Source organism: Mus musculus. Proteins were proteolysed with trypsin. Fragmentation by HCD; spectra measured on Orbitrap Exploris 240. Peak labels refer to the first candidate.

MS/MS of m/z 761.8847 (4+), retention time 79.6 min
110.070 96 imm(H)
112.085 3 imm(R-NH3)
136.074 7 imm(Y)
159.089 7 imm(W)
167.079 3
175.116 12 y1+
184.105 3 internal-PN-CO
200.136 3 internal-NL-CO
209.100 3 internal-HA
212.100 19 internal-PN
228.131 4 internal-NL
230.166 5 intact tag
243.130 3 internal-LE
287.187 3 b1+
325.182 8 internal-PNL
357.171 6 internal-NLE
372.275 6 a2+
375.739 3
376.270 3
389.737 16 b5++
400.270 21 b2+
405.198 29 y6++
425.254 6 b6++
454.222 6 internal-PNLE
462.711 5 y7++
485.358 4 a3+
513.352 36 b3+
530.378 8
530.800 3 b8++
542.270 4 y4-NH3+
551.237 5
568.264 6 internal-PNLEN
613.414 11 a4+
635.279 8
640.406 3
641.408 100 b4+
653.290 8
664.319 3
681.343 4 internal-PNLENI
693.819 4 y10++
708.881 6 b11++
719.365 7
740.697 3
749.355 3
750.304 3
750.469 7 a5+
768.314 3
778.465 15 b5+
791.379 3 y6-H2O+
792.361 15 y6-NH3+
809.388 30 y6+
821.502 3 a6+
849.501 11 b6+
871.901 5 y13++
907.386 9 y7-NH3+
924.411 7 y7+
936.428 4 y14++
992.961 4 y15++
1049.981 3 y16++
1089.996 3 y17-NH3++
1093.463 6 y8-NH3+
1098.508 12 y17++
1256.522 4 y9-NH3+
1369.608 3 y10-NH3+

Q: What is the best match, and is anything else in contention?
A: (tmt)-GIIQHAPNLENIELYWN(deam)SYNNRR 99%